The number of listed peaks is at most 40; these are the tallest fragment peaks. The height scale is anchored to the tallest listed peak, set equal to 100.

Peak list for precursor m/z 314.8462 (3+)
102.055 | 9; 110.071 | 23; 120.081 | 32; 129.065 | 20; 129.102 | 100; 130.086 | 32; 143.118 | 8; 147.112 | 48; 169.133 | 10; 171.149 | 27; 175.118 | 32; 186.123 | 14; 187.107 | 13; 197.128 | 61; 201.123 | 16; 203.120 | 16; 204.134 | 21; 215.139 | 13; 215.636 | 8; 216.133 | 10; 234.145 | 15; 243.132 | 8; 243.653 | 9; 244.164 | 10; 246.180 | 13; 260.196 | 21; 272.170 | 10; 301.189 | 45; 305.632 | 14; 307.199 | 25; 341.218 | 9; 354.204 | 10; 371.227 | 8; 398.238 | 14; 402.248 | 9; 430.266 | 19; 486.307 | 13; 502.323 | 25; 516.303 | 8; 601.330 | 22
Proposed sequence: EIVDGKPGK
Confidence: 99%
Alternative assignments: none found
PTMs: none
Chemical formula: C41H71N11O14
Intensity explained: 44%
Backbone bonds with an ion: 6 of 8
Neutral mass: 941.517 Da
Labelled peaks:
102.055  a1
129.102  y1-H2O
130.086  y1-NH3
147.112  y1
186.123  y2-H2O
187.107  y2-NH3
204.134  y2
215.139  a2
243.132  b2
243.653  y5²⁺
301.189  y3
398.238  y8-H2O²⁺
486.307  y5
601.330  y6

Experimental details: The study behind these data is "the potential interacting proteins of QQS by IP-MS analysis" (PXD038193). Derived from Arabidopsis thaliana. Sample details: material: anthers; time: flower stage 12-15; genotype: QQS overexpression (35S:QQS-Flag); extract: anti-FLAG immunoprecipitation. The protein sample was treated with trypsin for digestion. Note that the data were acquired on LTQ with HCD fragmentation.